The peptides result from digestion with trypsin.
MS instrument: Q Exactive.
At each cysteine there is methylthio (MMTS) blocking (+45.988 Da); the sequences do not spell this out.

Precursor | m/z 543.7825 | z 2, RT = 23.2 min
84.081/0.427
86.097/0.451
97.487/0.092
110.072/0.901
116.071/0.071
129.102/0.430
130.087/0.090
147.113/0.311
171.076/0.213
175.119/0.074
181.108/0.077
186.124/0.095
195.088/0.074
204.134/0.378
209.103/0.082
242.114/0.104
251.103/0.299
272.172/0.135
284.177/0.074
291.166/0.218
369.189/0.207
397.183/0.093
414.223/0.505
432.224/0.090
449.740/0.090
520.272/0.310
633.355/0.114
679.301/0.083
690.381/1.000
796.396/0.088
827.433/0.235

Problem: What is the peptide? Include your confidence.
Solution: STAHGISAASGK [99%]

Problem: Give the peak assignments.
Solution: y1 147.113, y2 204.134, y3 291.166, y6 520.272, y7 633.355, y8 690.381, y9 827.433, y9 2+ 414.223, y10 2+ 449.740, b4 397.183, b9 796.396, y1-H2O 129.102, y1-NH3 130.087, y2-H2O 186.124, b2-H2O 171.076, b3-H2O 242.114, a4 369.189, AH-CO internal 181.108, HG internal 195.088, AH internal 209.103, imm. K-NH3 84.081, imm. L/I 86.097, imm. H 110.072

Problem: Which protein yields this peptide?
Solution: Inorganic phosphate transporter PHO84 (PHO84, P25297), residues 481 to 492.

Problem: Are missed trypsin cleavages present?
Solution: Zero.